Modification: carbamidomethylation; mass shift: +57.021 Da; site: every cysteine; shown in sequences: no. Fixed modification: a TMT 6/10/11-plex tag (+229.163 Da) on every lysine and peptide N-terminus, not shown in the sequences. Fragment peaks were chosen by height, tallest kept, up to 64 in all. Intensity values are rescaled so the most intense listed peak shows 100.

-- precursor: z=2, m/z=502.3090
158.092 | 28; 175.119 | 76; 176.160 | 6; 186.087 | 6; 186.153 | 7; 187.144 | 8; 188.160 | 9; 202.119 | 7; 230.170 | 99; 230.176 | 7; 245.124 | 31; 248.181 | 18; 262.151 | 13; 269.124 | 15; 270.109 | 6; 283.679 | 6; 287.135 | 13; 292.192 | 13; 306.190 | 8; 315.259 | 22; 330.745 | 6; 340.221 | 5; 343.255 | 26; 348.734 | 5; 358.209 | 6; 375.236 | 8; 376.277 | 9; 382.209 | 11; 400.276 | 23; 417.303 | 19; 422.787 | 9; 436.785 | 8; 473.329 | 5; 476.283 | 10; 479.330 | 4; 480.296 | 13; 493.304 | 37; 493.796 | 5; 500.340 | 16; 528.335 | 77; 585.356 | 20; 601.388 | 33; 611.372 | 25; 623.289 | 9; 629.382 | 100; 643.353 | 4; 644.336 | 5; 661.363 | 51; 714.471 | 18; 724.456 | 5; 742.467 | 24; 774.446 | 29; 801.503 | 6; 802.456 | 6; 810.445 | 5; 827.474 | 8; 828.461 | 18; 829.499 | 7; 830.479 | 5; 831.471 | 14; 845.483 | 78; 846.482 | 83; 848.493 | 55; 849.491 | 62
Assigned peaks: 175.119 y1, 262.151 y2, 375.236 y3, 476.283 y4, 661.363 y6, 343.255 b1, 400.276 b2, 528.335 b3, 629.382 b4, 742.467 b5, 829.499 b6, 158.092 y1-NH3, 245.124 y2-NH3, 358.209 y3-NH3, 643.353 y6-H2O, 644.336 y6-NH3, 611.372 b4-H2O, 724.456 b5-H2O, 315.259 a1, 500.340 a3, 601.388 a4, 714.471 a5, 801.503 a6, 493.304 precursor-H2O²⁺, 493.796 precursor-NH3²⁺, 186.087 internal GQ, 269.124 internal GQT-H2O, 287.135 internal GQT, 230.170 whole tag
Putative peptide: LGQTISR
Assignment confidence: probable
Lower-ranked matches: LGQTLSR, unlikely
Mods: only the fixed ones
Elemental formula: C40[13C]4H79N12[15N]O13
Calculated monoisotopic mass: 1002.6025 Da
Error: +1.0 ppm
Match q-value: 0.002
Order not shown by the fragments: none

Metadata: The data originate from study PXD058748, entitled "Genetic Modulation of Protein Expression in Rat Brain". Species: Rattus norvegicus. Sample conditions: material: whole brain. Protease used: trypsin. The spectra come from Orbitrap Fusion, and fragmentation was by HCD.